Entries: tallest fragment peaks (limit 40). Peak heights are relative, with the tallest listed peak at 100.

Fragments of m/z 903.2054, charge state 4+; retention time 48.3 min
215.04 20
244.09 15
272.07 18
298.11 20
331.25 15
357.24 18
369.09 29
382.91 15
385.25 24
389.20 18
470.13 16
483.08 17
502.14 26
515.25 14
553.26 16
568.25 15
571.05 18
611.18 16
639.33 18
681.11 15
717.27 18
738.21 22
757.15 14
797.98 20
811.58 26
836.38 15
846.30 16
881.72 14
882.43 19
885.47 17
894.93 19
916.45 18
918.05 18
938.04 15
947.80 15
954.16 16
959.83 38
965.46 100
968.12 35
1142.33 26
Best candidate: LTTSWGAPVGDNQNSM(ox)TAGSRGPTLIQDVHLLEK [good]
Theoretical neutral mass: 3608.7893 Da
Mass error: +0.9 ppm
Matched intensity: 35%
Bonds covered: 6 of 33
Measured neutral mass: 3608.792 Da
Labelled peaks: 215.04 -> b2; 298.11 -> b3-H2O; 389.20 -> y3; 502.14 -> y4; 639.33 -> y5; 717.27 -> b7; 836.38 -> y7-NH3; 965.46 -> y27³⁺; 968.12 -> y18²⁺; 1142.33 -> y21²⁺ or b23-H2O²⁺

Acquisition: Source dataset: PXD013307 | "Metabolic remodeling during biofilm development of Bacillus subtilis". The sample analysed here came from Bacillus subtilis subsp. subtilis NCIB 3610 = ATCC 6051 = DSM 10. Conditions of this sample: strain: NCIB 3610; material: pellicle biofilm cells; time: 32 h. Enzyme: trypsin. Fragmented using HCD. MS2 resolution: low (0.5 m/z tolerance).